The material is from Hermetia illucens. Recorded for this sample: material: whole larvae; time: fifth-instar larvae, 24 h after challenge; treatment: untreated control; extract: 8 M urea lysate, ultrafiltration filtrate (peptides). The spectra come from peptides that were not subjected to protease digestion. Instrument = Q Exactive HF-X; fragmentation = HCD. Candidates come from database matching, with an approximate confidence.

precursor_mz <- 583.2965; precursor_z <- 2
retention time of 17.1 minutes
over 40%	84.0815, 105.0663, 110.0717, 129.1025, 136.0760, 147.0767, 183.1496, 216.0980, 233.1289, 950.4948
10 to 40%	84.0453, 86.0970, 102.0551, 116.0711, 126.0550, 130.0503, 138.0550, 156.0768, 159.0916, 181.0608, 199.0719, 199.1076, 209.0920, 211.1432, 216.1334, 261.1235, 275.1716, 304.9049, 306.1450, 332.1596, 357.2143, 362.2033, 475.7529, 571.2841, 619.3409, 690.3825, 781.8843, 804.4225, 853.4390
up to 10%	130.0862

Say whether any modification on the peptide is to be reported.
No, nothing to report.

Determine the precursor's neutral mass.
Using (m/z − 1.00728) × 2, the mass is 1164.578 Da.

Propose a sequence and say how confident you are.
{"SQPYAGSLSKQ": "99%"}

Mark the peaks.
| m/z | ion |
|---|---|
| 147.0767 | y1 |
| 275.1716 | y2 |
| 362.2033 | y3 |
| 619.3409 | y6 |
| 690.3825 | y7 |
| 853.4390 | y8 |
| 950.4948 | y9 |
| 475.7529 | y9++ |
| 216.0980 | b2 |
| 130.0503 | y1-NH3 |
| 199.0719 | b2-NH3 |
| 332.1596 | int. PYA |
| 84.0453 | Q-NH3 immonium |
| 84.0815 | K-NH3 immonium |
| 86.0970 | L/I immonium |
| 136.0760 | Y immonium |